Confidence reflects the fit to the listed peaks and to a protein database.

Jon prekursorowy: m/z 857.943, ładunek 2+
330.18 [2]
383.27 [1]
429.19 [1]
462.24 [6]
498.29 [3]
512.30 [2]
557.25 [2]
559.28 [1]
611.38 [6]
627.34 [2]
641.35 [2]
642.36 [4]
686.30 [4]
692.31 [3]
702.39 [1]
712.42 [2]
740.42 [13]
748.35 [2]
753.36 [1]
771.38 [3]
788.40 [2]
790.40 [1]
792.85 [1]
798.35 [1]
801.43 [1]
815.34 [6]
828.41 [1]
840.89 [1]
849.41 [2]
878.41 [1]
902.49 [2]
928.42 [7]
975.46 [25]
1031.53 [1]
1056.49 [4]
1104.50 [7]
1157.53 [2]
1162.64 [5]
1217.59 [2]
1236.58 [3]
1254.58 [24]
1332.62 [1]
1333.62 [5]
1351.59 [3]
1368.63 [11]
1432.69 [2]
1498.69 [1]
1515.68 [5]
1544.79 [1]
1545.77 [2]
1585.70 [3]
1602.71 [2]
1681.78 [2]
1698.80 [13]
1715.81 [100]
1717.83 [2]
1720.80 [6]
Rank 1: AVLVDLEPSVC(pam)DEVR
Match confidence: moderate, 70%
Runners-up: none
Fragment assignments: 975.46 y8, 740.42 b7, 1104.50 y9, 611.38 b6, 692.31 y5, 498.29 b5, 1217.59 y10, 712.42 a7, 383.27 b4, 1332.62 y11, 878.41 y7

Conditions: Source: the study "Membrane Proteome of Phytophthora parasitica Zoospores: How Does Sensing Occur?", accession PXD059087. The sample comes from Phytophthora nicotianae. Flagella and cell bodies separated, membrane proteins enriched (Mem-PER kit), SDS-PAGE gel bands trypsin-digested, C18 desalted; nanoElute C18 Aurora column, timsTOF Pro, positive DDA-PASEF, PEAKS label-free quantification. Sample details: material: zoospore flagella membrane fraction; time: zoospore stage; medium: V8 liquid medium, then 2% water agar for 7 days, zoospores released in water; extract: membrane-enriched (Mem-PER), SDS-PAGE gel band in-gel tryptic digest. The enzyme used for digestion was trypsin. The peptides were measured on timsTOF Pro.